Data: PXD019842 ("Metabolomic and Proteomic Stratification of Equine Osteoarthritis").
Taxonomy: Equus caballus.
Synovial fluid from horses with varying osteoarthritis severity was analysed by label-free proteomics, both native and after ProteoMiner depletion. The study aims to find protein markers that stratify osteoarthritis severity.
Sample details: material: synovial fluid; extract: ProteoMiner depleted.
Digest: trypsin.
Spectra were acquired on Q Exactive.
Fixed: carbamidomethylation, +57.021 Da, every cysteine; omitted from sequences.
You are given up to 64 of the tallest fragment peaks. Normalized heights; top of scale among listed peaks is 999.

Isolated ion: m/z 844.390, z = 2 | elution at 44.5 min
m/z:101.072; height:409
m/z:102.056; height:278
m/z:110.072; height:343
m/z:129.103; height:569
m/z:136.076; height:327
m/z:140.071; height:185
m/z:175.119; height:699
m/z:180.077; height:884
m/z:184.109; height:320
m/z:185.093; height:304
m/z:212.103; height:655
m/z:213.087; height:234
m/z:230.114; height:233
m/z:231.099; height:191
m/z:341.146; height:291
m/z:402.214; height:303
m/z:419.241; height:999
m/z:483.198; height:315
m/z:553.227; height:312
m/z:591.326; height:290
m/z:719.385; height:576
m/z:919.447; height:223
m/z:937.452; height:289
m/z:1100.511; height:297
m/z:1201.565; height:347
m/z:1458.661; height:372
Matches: {"QTEQTYW[+31.9898]QATPFR": "90%"}
Calculated mass: 1686.7638 Da | Neutral mass: 1686.765 Da | Order not fixed by the main ion series: Q1-T2, E3-Q4, A9-T10, P11-F12
Fragment matches:
101.072	a1
102.056	imm. E
136.076	imm. Y
175.119	y1
212.103	b2-H2O
213.087	b2-NH3
230.114	b2
231.099	internal TE
341.146	b3-H2O
402.214	y3-NH3
419.241	y3
591.326	y5
719.385	y6
919.447	y7-H2O
937.452	y7
1100.511	y8
1201.565	y9
1458.661	y11